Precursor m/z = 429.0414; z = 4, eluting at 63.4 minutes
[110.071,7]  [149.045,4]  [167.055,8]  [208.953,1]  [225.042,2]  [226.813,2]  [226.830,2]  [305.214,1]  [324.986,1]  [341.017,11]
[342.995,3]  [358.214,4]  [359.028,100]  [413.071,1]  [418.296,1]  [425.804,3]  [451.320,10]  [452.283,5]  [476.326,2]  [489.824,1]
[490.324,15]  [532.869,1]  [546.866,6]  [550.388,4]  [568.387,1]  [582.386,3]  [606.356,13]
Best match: [TMTpro]-IK[TMTpro]ELAVK[TMTpro]
How sure: firm, 99%
Also possible: none in contention
Modifications: a TMTpro tag on the N-terminus, a TMTpro tag on K2 and a TMTpro tag on K7
Molecular formula: C61[13C]21H144N12[15N]6O19
Precursor mass error: -1.0 ppm
Precursor neutral mass: 1712.136 Da
Order taken from the database: none
Labelled peaks: 490.324 b3++ | 451.320 y1 | 546.866 b4++ | 550.388 y2 | 582.386 b5++ | 425.804 b2++ | 305.214 cleaved tag | 418.296 b1

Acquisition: Protein digestion was performed with trypsin. For these measurements the instrument was Orbitrap Fusion Lumos.